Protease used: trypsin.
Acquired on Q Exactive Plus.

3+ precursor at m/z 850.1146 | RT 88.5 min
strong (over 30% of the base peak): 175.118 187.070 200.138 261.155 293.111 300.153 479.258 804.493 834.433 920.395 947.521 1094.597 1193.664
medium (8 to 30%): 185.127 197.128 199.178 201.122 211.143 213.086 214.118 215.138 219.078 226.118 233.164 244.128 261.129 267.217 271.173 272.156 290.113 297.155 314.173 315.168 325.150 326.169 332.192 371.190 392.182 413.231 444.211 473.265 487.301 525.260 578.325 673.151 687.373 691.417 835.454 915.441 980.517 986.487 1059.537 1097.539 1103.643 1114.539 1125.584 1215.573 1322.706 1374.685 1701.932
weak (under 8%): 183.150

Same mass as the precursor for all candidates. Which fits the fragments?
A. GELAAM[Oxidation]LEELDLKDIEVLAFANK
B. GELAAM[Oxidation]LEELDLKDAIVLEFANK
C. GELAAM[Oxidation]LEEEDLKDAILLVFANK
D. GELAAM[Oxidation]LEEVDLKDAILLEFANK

C - GELAAM[Oxidation]LEEEDLKDAILLVFANK.

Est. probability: 99%
Peak assignments: 187.070 (b2), 244.128 (y2-NH3), 261.155 (y2), 272.156 (a3), 290.113 (internal-AAM[Oxidation]), 300.153 (b3), 315.168 (y3-NH3), 332.192 (y3), 371.190 (b4), 479.258 (y4), 525.260 (b6-CH4SO), 578.325 (y5), 691.417 (y6), 804.493 (y7), 980.517 (y17^2+), 1103.643 (y10)